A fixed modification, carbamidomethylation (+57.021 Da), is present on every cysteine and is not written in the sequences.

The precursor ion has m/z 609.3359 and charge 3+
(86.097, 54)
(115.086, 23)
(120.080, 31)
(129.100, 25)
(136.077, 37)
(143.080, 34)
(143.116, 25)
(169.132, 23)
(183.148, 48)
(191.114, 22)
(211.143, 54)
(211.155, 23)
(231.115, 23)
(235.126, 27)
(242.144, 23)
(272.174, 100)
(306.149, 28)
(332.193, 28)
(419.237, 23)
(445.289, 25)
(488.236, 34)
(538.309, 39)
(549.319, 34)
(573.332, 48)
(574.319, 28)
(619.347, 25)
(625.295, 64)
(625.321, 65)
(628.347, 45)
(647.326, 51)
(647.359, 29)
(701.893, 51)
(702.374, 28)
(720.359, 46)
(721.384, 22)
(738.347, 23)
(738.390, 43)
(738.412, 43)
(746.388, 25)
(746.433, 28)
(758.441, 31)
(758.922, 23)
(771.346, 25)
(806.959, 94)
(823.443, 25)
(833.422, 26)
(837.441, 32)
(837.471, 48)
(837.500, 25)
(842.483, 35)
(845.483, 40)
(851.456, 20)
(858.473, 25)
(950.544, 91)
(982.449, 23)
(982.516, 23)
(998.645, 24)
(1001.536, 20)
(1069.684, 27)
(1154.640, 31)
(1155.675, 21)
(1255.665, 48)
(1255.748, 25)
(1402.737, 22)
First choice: AAAPLFTGFLVLHSEPR - confident
Modifications: none
Chemical formula: C86H132N22O22
Calculated mass: 1824.9887 Da
Error: -1.5 ppm
Backbone bonds with an ion: 11 of 16
Peaks accounted for:
(86.097, 54) "Imm-L/I"
(115.086, 23) "a2"
(120.080, 31) "Imm-F"
(129.100, 25) "?"
(136.077, 37) "?"
(143.080, 34) "b2"
(143.116, 25) "?"
(169.132, 23) "?"
(183.148, 48) "?"
(191.114, 22) "?"
(211.143, 54) "?"
(211.155, 23) "?"
(231.115, 23) "?"
(235.126, 27) "?"
(242.144, 23) "?"
(272.174, 100) "y2"
(306.149, 28) "int(FTG)"
(332.193, 28) "?"
(419.237, 23) "y7(2+)"
(445.289, 25) "?"
(488.236, 34) "?"
(538.309, 39) "?"
(549.319, 34) "y9(2+)"
(573.332, 48) "?"
(574.319, 28) "?"
(619.347, 25) "y11-18(2+)"
(625.295, 64) "y5"
(625.321, 65) "?"
(628.347, 45) "y11(2+)"
(647.326, 51) "?"
(647.359, 29) "?"
(701.893, 51) "y12(2+)"
(702.374, 28) "?"
(720.359, 46) "?"
(721.384, 22) "?"
(738.347, 23) "?"
(738.390, 43) "y6"
(738.412, 43) "?"
(746.388, 25) "?"
(746.433, 28) "?"
(758.441, 31) "?"
(758.922, 23) "?"
(771.346, 25) "?"
(806.959, 94) "y14(2+)"
(823.443, 25) "?"
(833.422, 26) "?"
(837.441, 32) "?"
(837.471, 48) "y7"
(837.500, 25) "?"
(842.483, 35) "y15(2+)"
(845.483, 40) "?"
(851.456, 20) "?"
(858.473, 25) "?"
(950.544, 91) "y8"
(982.449, 23) "?"
(982.516, 23) "?"
(998.645, 24) "?"
(1001.536, 20) "?"
(1069.684, 27) "?"
(1154.640, 31) "y10"
(1155.675, 21) "?"
(1255.665, 48) "y11"
(1255.748, 25) "?"
(1402.737, 22) "y12"

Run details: In terms of species, the sample is from Homo sapiens. Digestion was done with trypsin. Spectra from TripleTOF 5600.